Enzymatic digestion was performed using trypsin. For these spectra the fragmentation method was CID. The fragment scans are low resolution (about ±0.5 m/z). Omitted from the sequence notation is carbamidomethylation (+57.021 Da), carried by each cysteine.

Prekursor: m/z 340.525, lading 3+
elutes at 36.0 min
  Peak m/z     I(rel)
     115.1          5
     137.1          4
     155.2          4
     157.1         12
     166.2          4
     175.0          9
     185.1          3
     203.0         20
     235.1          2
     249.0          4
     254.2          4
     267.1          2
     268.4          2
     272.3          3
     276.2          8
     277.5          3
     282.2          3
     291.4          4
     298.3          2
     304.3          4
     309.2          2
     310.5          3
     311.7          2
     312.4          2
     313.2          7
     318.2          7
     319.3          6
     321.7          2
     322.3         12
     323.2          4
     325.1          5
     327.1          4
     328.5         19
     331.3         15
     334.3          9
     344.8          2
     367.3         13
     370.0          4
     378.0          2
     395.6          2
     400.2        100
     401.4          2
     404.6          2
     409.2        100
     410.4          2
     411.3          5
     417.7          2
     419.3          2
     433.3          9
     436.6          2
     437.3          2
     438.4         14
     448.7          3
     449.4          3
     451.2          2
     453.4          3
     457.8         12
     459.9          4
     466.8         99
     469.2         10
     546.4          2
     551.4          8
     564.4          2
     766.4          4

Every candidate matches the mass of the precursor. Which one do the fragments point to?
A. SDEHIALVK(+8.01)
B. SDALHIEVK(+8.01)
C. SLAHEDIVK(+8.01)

The answer is A.

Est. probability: 99%
Marked peaks:
155.2: y1
254.2: y2
367.3: y3
438.4: y4
551.4: y5
276.2: y5²⁺
344.8: y6²⁺
409.2: y7²⁺
466.8: y8²⁺
203.0: b2
469.2: b4
235.1: b4²⁺
766.4: b7
433.3: b8²⁺
400.2: y7-H2O²⁺
457.8: y8-H2O²⁺
185.1: b2-H2O
175.0: a2